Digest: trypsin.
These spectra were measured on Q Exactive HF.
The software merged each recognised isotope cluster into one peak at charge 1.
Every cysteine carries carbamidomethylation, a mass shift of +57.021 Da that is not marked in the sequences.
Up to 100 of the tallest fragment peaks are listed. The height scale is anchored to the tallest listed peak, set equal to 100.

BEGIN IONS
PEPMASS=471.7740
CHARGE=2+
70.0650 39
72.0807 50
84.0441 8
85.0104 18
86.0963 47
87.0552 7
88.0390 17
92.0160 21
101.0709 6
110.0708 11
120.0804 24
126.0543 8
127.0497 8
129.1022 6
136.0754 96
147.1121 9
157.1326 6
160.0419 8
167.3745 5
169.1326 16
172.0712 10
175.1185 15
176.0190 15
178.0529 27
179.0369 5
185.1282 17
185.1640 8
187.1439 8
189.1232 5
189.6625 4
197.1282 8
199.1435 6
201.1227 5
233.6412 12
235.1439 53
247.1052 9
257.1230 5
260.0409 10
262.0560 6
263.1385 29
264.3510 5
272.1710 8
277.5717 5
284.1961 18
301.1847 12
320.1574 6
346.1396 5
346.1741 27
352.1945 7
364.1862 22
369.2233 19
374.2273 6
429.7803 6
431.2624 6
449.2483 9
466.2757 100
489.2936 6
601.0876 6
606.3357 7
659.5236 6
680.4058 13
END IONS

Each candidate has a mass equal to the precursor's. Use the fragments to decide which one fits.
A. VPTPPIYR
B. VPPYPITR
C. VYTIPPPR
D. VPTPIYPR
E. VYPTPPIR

The answer is VYTIPPPR, option C. b and y ion matches: 2 for A, 2 for B, 8 for C, 3 for D and 3 for E.

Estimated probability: 99%
Matched peaks:
P immonium 70.0650
V immonium 72.0807
L/I immonium 86.0963
Y immonium 136.0754
y1+ 175.1185
y4++ 233.6412
a2+ 235.1439
b2+ 263.1385
y2+ 272.1710
b3-H2O+ 346.1741
y3-NH3+ 352.1945
b3+ 364.1862
y3+ 369.2233
y4-NH3+ 449.2483
y4+ 466.2757
y6+ 680.4058